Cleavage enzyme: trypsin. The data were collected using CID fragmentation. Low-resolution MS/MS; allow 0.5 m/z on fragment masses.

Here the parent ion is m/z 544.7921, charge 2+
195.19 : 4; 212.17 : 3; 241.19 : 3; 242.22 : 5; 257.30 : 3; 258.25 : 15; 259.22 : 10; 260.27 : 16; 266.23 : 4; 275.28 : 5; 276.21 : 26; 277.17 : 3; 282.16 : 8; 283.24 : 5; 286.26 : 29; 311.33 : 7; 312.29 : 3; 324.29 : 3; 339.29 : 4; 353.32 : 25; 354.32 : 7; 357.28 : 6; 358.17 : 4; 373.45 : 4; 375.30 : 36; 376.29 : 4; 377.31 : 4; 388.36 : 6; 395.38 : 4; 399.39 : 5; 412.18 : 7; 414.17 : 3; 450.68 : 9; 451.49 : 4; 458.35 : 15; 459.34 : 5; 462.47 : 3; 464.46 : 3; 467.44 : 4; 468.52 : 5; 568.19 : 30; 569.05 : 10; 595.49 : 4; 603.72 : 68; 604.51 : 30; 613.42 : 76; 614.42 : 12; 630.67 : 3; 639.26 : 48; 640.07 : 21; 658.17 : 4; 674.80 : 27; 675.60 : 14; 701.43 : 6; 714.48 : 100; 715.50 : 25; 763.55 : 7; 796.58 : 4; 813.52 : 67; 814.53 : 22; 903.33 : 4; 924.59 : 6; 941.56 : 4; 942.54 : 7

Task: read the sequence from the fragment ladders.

The precursor at m/z 544.7921 with charge 2+ has a neutral mass of 1087.570 Da.

y ladder, read from the C-terminal end, beginning with water plus a proton (19.018):
y2 275.28: +256.26 = possibly K/Q + K/Q
y3 388.36: +113.08 = L/I
y5 613.42: +225.06 = possibly K/Q + P (order not shown)
y6 714.48: +101.06 = T
y7 813.52: +99.04 = V
y8 941.56: +128.04 = K/Q
Gap between the last y ion and the whole peptide (MH+): 147.02 = possibly F, or M(+15.99)

In the b series, reading runs from the N-terminus and begins at a proton (1.007):
b2 276.21: +275.20 = possibly C(+57.02) + D, or F + K/Q, or K/Q + M(+15.99) (order not shown)
b3 375.30: +99.09 = V
b 701.43: +326.13 = possibly Y + Y
b 814.53: +113.10 = L/I
b 942.54: +128.01 = K/Q
Taking water and the last b ion from MH+ leaves 128.03 = K/Q

Combined: (147.02 Da)(K/Q)VT(225.06 Da)L(K/Q)(K/Q). These steps give only the mass of each gap. L = Leu or Ile.

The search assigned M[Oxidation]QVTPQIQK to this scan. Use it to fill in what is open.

M[Oxidation] weighs 147.035, for the gap of 147.02.
PQ weighs 225.111, for the gap of 225.06.
The peptide's calculated mass is 1087.570 Da.

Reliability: 99%
Interpreted peaks: 257.30 y2-H2O, 258.25 y2-NH3 or b2-H2O, 275.28 y2, 276.21 b2, 357.28 b3-H2O, 375.30 b3, 376.29 b3 M+1, 388.36 y3, 458.35 b4-H2O, 613.42 y5, 614.42 y5 M+1, 701.43 b6, 714.48 y6, 715.50 y6 M+1, 813.52 y7, 814.53 b7, 941.56 y8, 942.54 b8